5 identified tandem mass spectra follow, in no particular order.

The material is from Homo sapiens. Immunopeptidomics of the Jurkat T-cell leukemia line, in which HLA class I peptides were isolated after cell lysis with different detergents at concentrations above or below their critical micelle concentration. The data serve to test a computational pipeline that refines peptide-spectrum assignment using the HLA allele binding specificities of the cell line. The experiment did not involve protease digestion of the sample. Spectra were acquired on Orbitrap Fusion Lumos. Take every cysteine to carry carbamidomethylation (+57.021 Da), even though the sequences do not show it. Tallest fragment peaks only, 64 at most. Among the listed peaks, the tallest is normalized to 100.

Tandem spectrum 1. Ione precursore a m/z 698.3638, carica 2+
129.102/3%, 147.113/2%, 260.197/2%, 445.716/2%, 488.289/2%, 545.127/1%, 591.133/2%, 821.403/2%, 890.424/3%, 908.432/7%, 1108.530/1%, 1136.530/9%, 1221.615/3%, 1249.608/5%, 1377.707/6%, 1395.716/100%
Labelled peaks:
- y(1), 147.11
- y(2), 260.20
- y(4), 488.29
- b(7), 821.40
- b(8), 908.43
- b(10), 1136.53
- b(11), 1249.61
- y(1)-18, 129.10
- y(11)-18, 1221.62
- b(8)-18, 890.42
- b(8)-18^2+, 445.72
- a(10), 1108.53
- parent, 1395.72
Hits:
1) RQGNFFASPMLK (strong)
Theoretical neutral mass: 1394.7129 Da

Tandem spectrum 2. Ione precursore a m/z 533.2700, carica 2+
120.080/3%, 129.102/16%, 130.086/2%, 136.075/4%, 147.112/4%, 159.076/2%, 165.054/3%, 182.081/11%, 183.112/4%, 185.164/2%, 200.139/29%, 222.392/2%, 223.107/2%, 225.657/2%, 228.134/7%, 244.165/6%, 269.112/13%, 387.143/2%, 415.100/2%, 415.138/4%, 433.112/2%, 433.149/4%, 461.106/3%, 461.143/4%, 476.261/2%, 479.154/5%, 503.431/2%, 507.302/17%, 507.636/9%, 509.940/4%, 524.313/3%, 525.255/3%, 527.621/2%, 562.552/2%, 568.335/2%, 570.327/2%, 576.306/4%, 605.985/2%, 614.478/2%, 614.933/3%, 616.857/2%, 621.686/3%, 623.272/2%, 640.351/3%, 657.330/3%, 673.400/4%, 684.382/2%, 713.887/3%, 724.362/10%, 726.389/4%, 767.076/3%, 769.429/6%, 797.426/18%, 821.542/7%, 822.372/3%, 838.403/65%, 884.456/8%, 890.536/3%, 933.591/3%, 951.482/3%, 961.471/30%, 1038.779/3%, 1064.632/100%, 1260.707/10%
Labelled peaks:
- y(1), 182.08
- y(2), 269.11
- y(6), 724.36
- y(7), 838.40
- y(8), 951.48
- b(2), 228.13
- b(6), 726.39
- b(7), 797.43
- b(8), 884.46
- a(2), 200.14
- a(7), 769.43
- imm(Y), 136.08
Hits:
1) NLNDRLASY (very strong)
Theoretical neutral mass: 1064.5251 Da

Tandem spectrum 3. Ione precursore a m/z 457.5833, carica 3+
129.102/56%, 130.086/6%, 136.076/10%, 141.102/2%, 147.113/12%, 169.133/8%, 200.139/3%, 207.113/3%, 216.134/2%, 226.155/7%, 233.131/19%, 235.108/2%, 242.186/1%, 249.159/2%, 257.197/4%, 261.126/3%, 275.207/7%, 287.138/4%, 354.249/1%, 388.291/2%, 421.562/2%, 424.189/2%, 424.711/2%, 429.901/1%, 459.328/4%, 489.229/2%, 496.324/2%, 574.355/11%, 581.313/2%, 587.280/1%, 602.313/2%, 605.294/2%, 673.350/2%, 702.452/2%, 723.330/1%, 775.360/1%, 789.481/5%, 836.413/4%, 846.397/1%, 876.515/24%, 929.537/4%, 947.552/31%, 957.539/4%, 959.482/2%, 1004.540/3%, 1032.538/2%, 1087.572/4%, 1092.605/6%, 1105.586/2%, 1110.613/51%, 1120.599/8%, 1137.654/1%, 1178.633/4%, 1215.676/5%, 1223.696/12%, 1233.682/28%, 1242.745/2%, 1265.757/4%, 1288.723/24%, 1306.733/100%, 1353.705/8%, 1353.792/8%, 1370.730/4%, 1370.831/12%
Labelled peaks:
- y(1), 147.11
- y(2), 275.21
- y(3), 388.29
- y(4), 459.33
- y(5), 574.36
- y(6), 702.45
- y(7), 789.48
- y(8), 876.52
- y(9), 947.55
- y(10), 1110.61
- y(11), 1223.70
- b(2), 261.13
- b(3), 424.19
- y(1)-18, 129.10
- y(1)-17, 130.09
- y(2)-18, 257.20
- y(9)-18, 929.54
- y(10)-18, 1092.61
- b(6)-64, 605.29
- b(10)-64, 1032.54
- a(2), 233.13
- parent, 1370.73
- imm(Y), 136.08
Hits:
1) M[Oxidation]IYASSKDAIKK (very strong)
Theoretical neutral mass: 1369.7275 Da

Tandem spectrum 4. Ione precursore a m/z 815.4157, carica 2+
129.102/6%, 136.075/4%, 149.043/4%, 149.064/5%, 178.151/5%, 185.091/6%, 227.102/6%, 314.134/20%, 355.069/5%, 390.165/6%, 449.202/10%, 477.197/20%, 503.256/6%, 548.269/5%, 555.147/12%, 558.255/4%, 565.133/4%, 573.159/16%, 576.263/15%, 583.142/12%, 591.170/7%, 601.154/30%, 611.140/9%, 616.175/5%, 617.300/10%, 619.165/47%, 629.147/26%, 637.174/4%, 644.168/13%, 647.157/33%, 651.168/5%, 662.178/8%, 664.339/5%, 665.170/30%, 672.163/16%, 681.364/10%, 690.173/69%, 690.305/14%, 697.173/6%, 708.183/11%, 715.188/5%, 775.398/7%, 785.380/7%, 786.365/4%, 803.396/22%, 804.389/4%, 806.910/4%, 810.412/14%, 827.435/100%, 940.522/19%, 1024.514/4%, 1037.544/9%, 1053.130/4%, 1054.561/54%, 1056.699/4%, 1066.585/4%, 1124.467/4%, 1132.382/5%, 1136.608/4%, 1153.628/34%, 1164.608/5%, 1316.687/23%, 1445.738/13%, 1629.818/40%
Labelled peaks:
- y(5), 503.26
- y(6), 617.30
- y(8), 827.44
- y(9), 940.52
- y(10), 1054.56
- y(11), 1153.63
- y(12), 1316.69
- y(13), 1445.74
- b(2), 185.09
- b(3), 314.13
- b(4), 477.20
- b(5), 576.26
- b(6), 690.31
- b(7), 803.40
- y(8)-17, 810.41
- y(10)-17, 1037.54
- y(11)-17, 1136.61
- b(5)-18, 558.26
- b(7)-18, 785.38
- b(7)-17, 786.37
- a(4), 449.20
- a(5), 548.27
- a(7), 775.40
- parent, 1629.82
- int PE, 227.10
- int PEY, 390.17
- imm(Y), 136.08
Hits:
1) SPEYVNLPINGNGKQ (very strong)
Theoretical neutral mass: 1628.8158 Da

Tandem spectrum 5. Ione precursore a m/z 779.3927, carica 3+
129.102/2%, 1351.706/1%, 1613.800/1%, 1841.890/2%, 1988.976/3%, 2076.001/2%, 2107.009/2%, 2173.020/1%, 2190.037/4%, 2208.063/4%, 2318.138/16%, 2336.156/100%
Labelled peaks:
- y(19), 2107.01
- y(20), 2208.06
- b(13), 1351.71
- b(15), 1613.80
- b(17), 1841.89
- b(18), 1988.98
- b(19), 2076.00
- b(20), 2190.04
- y(1)-18, 129.10
- b(20)-17, 2173.02
- parent, 2336.16
Hits:
1) KTYSRKGGNGSSKFDEVFSNK (strong)
Theoretical neutral mass: 2335.1557 Da